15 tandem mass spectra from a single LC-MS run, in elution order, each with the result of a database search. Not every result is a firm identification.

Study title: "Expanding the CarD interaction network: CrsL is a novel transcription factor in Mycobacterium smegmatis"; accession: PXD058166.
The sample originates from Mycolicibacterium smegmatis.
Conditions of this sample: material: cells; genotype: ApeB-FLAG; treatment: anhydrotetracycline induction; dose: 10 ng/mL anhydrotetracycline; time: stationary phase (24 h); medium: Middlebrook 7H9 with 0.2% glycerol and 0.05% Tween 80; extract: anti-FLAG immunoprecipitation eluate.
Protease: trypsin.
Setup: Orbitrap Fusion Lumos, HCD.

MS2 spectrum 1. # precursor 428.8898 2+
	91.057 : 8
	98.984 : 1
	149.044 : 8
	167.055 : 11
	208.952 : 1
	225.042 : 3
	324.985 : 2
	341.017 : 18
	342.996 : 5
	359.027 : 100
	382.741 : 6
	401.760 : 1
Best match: unidentified

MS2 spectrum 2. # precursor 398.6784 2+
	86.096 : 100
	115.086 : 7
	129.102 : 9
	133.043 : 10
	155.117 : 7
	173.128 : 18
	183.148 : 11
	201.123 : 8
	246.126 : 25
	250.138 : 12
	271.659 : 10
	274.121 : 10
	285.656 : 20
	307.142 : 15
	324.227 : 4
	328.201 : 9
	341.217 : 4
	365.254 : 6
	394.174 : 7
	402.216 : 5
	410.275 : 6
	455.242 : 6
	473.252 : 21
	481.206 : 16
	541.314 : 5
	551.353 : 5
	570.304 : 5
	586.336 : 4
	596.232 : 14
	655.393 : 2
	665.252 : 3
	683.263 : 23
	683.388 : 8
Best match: SNTEAM[+15.9949]K
How sure: tentative, 50%
Alternatives: other, tentative, 50%
Fragment matches: y1-H2O at 129.102

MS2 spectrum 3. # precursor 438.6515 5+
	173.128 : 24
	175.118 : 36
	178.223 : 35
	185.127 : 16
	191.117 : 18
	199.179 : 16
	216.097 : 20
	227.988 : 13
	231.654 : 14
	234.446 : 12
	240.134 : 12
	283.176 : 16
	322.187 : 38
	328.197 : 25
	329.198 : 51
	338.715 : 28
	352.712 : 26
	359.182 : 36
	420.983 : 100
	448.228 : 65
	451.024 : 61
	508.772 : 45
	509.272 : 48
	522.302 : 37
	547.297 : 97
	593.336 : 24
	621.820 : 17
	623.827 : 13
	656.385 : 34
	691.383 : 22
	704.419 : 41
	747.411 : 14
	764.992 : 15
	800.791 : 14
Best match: THRVPLIIGTNKHEASLFR
How sure: good, 90%
Precursor error: -0.8 ppm
Explained intensity: 20%
Source protein: Carboxylic ester hydrolase (MSMEG_3667, A0QYI2)
Fragment matches: y1 at 175.118, y2 at 322.187, b6++ at 352.712, y4 at 522.302, y5 at 593.336, y11-NH3++ at 621.820, b6 at 704.419

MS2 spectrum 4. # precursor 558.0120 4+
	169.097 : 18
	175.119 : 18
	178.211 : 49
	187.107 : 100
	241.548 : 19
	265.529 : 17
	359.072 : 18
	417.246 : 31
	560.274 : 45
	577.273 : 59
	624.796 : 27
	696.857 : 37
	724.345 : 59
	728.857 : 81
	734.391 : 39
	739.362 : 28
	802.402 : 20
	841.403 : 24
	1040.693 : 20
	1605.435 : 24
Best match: LHTHIAETTDEEQFC[+57.0215]LER
How sure: good, 90%
Precursor error: +0.9 ppm
Explained intensity: 32%
Source protein: Hydroxydechloroatrazine ethylaminohydrolase (MSMEG_1297, A0QRZ9)
Fragment matches: y1 at 175.119, y3 at 417.246, b10++ at 560.274, y4 at 577.273, b11++ at 624.796, y5 at 724.345

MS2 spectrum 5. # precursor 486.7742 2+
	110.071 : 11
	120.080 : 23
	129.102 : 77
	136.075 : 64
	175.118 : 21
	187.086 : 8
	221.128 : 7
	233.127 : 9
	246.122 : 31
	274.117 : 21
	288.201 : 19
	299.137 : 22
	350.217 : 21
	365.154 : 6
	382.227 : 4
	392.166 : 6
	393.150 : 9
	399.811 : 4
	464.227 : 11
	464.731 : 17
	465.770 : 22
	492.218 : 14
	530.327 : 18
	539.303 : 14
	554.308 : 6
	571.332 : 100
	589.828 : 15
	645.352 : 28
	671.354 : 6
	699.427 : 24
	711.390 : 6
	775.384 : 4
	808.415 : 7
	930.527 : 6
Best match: SWKPWLR
How sure: tentative, 60%
Alternatives: other, tentative, 40%
Fragment matches: y1 at 175.118, a2 at 246.122, b2 at 274.117, y2 at 288.201, y5++ at 350.217, y4-NH3 at 554.308, y4 at 571.332, y5 at 699.427

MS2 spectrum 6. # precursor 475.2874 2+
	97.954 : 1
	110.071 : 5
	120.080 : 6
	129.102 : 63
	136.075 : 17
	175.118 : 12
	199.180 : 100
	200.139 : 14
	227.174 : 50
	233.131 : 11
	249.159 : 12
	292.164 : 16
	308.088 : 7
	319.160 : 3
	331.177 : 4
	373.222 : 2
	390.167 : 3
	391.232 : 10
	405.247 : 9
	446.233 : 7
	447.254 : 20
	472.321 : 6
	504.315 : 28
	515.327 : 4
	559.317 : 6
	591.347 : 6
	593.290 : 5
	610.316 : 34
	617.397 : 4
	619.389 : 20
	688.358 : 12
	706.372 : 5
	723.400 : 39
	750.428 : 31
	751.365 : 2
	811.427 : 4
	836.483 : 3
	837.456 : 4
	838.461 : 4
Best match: AKMFALLR
How sure: fair, 70%
Alternatives: other, speculative, 30%
Fragment matches: imm F at 120.080, y1 at 175.118, b2 at 200.139, b3 at 331.177, y4 at 472.321, y5 at 619.389, y6 at 750.428

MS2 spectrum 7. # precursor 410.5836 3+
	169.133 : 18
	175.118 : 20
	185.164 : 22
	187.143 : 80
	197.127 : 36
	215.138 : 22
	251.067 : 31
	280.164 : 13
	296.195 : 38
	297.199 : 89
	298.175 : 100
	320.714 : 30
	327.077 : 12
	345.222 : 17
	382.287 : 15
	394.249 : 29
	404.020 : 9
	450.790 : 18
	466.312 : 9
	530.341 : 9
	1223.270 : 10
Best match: ETVLFPIVRR
How sure: good, 90%
Precursor error: -0.2 ppm
Explained intensity: 16%
Fragment matches: y1 at 175.118, y5++ at 320.714, y6++ at 394.249, y7++ at 450.790

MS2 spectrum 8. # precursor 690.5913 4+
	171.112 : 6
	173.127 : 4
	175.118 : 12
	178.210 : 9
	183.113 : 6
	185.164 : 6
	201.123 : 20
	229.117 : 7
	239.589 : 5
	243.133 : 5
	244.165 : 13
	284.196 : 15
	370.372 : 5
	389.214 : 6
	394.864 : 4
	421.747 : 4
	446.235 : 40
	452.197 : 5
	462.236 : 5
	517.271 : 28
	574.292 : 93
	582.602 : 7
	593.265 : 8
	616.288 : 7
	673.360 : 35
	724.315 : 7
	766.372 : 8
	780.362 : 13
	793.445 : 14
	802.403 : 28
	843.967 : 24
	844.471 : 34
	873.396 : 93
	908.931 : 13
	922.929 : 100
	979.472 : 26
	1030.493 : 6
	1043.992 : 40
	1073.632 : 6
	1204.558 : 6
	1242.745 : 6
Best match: unknown

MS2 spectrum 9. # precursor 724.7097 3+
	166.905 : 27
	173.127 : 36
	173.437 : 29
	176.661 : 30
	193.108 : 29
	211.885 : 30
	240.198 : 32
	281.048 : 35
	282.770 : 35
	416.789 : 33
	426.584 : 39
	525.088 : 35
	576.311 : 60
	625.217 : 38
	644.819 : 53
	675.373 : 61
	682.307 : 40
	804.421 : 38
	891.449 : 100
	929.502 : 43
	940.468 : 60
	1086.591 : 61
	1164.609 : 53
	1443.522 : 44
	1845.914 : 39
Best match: GPNGELTTVAIDLSEVQSSVR
How sure: good, 90%
Precursor error: +0.1 ppm
Explained intensity: 30%
Fragment matches: y5 at 576.311, y6 at 675.373, y7 at 804.421, y8 at 891.449, b10 at 940.468

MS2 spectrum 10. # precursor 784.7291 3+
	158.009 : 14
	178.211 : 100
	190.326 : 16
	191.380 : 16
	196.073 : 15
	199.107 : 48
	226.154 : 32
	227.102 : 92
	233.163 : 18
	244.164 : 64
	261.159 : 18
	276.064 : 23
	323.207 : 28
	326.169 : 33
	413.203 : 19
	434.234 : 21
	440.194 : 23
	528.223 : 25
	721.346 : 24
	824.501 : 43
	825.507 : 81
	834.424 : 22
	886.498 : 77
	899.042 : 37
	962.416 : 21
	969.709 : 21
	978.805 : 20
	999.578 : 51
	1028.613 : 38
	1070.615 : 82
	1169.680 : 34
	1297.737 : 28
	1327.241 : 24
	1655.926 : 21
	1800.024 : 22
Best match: FLSELEQMAPSSVVIDTAATSR
How sure: tentative, 60%
Alternatives: other, tentative, 40%
Fragment matches: a2 at 233.163, b2 at 261.159, y4 at 434.234, y7 at 721.346, y8 at 834.424

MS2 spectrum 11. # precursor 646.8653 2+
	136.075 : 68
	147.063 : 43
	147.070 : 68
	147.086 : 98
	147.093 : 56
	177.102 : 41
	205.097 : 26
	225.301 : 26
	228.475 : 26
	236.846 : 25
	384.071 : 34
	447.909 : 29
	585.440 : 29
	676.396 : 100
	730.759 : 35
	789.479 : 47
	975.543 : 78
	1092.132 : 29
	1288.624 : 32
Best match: GFIDAISTLVTR
How sure: good, 90%
Precursor error: +1.9 ppm
Explained intensity: 33%
Fragment matches: a2 at 177.102, b2 at 205.097, y6 at 676.396, y7 at 789.479, y9 at 975.543

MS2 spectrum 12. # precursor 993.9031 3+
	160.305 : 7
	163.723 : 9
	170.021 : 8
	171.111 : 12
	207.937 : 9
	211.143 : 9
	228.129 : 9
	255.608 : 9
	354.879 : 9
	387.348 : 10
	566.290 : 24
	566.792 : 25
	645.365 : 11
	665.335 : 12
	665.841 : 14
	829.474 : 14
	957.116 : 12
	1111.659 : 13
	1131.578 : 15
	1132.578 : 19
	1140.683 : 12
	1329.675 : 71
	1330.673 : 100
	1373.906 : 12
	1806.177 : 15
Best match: LVKPLVIAEGFALLSVPTPFVQNEIER
How sure: tentative, 60%
Alternatives: other, tentative, 40%
Fragment matches: b4-NH3++ at 211.143, y9++ at 566.290, y9++ M+1 at 566.792, y11++ at 665.335, y11++ M+1 at 665.841, y9 at 1131.578, y9 M+1 at 1132.578, y11 at 1329.675, y11 M+1 at 1330.673

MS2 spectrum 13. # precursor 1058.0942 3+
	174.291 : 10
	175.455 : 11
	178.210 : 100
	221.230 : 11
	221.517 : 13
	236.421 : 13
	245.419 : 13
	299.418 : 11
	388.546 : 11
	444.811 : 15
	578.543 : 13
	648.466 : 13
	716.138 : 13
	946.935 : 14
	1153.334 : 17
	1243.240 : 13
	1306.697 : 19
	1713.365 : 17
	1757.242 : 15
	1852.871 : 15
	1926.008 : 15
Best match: unidentified

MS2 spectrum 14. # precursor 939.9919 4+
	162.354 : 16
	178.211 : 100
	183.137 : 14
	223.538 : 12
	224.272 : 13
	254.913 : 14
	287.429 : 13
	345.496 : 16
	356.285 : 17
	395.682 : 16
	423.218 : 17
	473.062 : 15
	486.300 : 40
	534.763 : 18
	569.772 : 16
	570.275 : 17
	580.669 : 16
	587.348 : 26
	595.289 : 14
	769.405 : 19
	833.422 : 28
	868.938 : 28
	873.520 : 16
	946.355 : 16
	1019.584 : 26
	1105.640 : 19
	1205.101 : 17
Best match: HVEDRTDTLALTALEALTDTEVETLFATLTPITR
How sure: tentative, 60%
Alternatives: other, tentative, 40%
Fragment matches: y4 at 486.300, b10++ at 569.772, b10++ M+1 at 570.275, y5 at 587.348, b15++ at 833.422, b16++ at 868.938, y9 at 1019.584

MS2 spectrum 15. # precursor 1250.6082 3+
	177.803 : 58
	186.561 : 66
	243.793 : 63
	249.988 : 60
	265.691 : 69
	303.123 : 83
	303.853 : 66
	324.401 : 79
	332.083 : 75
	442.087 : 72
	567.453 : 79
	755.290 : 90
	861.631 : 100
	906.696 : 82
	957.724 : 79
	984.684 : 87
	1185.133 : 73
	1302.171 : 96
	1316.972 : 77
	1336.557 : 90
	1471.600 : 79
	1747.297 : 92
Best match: no confident match